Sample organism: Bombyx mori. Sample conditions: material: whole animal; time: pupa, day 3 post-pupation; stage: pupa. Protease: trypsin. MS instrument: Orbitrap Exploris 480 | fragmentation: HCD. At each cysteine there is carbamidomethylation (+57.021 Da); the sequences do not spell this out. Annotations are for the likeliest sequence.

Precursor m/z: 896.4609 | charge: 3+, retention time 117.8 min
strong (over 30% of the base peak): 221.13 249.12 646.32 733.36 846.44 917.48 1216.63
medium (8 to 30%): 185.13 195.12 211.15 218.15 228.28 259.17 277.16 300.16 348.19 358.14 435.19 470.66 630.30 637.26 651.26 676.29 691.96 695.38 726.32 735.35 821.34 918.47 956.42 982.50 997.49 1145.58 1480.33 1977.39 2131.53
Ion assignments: 733.36 -> y7, 646.32 -> y6, 249.12 -> b2, 846.44 -> y8, 917.48 -> y9, 221.13 -> a2, 1216.63 -> y12, 1145.58 -> y11, 348.19 -> b3, 300.16 -> int IAD, 218.15 -> y2, 695.38 -> b6, 185.13 -> int LA, 435.19 -> int SAEF, 358.14 -> int PME, 277.16 -> int YL
Likeliest peptide: TFVYLAASASAEFIADIALSPMEAAK (fairly high)
PTMs: none
Share of listed intensity explained: 63%
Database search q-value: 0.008
Species: Bombyx mori